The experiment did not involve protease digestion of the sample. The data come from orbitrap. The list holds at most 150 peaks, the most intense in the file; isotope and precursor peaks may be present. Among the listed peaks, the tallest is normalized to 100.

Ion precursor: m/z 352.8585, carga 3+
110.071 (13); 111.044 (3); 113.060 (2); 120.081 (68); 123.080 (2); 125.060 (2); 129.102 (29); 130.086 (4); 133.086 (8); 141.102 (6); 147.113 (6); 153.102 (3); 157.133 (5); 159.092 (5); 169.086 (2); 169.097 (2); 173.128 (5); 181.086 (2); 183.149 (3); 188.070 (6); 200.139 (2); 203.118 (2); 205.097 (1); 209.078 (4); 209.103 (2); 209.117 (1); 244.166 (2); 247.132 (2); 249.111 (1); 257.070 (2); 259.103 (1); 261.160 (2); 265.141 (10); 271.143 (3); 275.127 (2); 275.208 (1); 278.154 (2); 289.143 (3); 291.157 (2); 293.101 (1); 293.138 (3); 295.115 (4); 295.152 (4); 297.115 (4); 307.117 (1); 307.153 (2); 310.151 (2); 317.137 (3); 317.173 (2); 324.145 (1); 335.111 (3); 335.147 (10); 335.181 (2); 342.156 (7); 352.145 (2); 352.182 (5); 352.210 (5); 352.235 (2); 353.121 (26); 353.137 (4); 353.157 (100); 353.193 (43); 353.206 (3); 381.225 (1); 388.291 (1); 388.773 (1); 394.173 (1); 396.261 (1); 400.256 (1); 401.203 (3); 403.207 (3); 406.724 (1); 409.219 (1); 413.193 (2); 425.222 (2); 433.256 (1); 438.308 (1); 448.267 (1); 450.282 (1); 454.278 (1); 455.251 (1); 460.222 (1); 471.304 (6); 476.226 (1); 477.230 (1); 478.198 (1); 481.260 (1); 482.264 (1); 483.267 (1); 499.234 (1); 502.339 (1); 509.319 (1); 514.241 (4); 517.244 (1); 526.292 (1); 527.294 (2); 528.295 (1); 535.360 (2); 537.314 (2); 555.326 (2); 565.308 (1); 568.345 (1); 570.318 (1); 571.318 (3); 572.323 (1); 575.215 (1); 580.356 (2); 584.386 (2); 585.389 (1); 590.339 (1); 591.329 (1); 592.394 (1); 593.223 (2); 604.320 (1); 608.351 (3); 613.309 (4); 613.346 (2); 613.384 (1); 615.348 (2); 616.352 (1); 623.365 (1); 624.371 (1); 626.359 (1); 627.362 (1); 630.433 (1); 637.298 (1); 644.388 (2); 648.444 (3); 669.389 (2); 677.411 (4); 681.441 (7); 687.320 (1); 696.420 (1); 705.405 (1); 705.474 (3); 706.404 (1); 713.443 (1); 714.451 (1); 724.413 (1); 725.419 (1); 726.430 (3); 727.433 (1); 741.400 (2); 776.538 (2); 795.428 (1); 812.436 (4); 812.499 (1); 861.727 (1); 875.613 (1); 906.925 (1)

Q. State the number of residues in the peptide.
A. Peptide length = 9 residues.

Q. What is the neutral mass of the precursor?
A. Applying (m/z − 1.00728) × 3 yields 1055.554 Da.

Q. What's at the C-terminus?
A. That is tryptophan (W).

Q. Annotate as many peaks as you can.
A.
- imm. F, 120.081
- imm. H, 110.071
- y2+, 342.156
- imm. W, 159.092
- y5+, 613.309
- y4+, 514.241
- y7+, 812.436
- TAH internal, 310.151
- y6+, 741.400
- y3+, 413.193
- y1+, 205.097
- y2-H2O+, 324.145
- VTAH internal, 409.219
- y8++, 455.251
- PAKV internal, 396.261
- AKVT internal, 400.256
- b6-H2O+, 626.359
- PAKVTA internal, 568.345
- b6-H2O+ isotope, 627.362
- y7++, 406.724

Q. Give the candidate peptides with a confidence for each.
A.
  FPAKVTAHW (99%)

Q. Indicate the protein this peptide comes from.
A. Trafficking protein particle complex subunit 5 (TRAPPC5, Q8IUR0), residues 156 to 164.